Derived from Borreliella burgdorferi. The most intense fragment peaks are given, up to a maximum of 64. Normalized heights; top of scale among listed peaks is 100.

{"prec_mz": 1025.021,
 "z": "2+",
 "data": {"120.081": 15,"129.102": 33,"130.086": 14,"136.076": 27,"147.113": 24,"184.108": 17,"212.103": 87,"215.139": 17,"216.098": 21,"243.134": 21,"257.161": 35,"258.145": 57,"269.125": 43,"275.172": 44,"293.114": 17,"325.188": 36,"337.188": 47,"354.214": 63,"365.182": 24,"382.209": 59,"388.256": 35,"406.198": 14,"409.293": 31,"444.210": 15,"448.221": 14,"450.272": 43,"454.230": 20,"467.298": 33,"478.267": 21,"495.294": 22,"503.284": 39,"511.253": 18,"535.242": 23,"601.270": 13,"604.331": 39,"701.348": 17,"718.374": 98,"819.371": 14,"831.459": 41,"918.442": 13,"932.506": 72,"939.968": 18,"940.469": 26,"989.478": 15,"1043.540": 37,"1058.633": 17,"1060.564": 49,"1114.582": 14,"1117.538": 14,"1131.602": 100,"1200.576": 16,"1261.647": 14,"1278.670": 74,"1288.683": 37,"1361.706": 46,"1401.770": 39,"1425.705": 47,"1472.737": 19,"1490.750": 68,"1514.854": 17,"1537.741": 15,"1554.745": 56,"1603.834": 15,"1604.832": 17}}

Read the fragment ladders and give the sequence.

The uncharged mass of the precursor at m/z 1025.021 (2+) is 2048.027 Da.

Beginning at water plus a proton (19.018), read the y ions from the C-terminus:
y1 147.113: +128.095 = K
y2 275.172: +128.059 = Q
y3 388.256: +113.084 = L/I
y4 503.284: +115.028 = D
y5 604.331: +101.047 = T
y6 718.374: +114.043 = N
y7 831.459: +113.085 = L/I
y8 932.506: +101.047 = T
y9 1060.564: +128.058 = Q
y10 1131.602: +71.038 = A
y11 1278.670: +147.068 = F
y12 1425.705: +147.035 = M(+15.99)
y13 1554.745: +129.040 = E
Last y ion to MH+: 494.29 = unidentified residues

b ions read from the N-terminal end; the starting point is a proton (1.007):
b(n) 382.209: +381.202 = unidentified residues
b(n) 495.294: +113.085 = L/I
b(n) 918.442: +423.148 = unidentified residues
b(n) 989.478: +71.036 = A
b(n) 1117.538: +128.060 = Q

So far the sequence reads <381.202>LEM[Oxidation]FAQTLNTDLQK, with masses in place of the unread parts. Leu and Ile weigh the same, so both are written L.

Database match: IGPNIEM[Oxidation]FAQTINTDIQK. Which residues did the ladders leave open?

IGPN weighs 381.201, for the gap of 381.202.
The whole peptide comes to 2048.025 Da, against 2048.027 measured.

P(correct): 99%
Matched peaks: 147.11 [y1], 275.17 [y2], 388.26 [y3], 503.28 [y4], 604.33 [y5], 718.37 [y6], 831.46 [y7], 932.51 [y8], 1060.56 [y9], 1131.60 [y10], 1278.67 [y11], 1425.71 [y12], 1554.75 [y13], 939.97 [y16++], 382.21 [b4], 495.29 [b5], 918.44 [b8], 989.48 [b9], 1117.54 [b10], 129.10 [y1-H2O], 130.09 [y1-NH3], 257.16 [y2-H2O], 258.15 [y2-NH3], 701.35 [y6-NH3], 1043.54 [y9-NH3], 1114.58 [y10-NH3], 1261.65 [y11-NH3], 1361.71 [y12-CH4SO], 1490.75 [y13-CH4SO], 1603.83 [y14-CH4SO], 365.18 [b4-NH3], 478.27 [b5-NH3], 1200.58 [b11-H2O], 354.21 [a4], 467.30 [a5], 184.11 [internal-PN-CO], 212.10 [internal-PN], 215.14 [internal-TI], 216.10 [internal-NT], 243.13 [internal-IE], 269.13 [internal-GPN], 325.19 [internal-PNI], 444.21 [internal-INTD], 448.22 [internal-FAQT], 454.23 [internal-PNIE], 601.27 [internal-PNIEM[Oxidation]], 120.08 [immonium F], 940.47 [y16++ iso1], 1604.83 [y14-CH4SO iso1]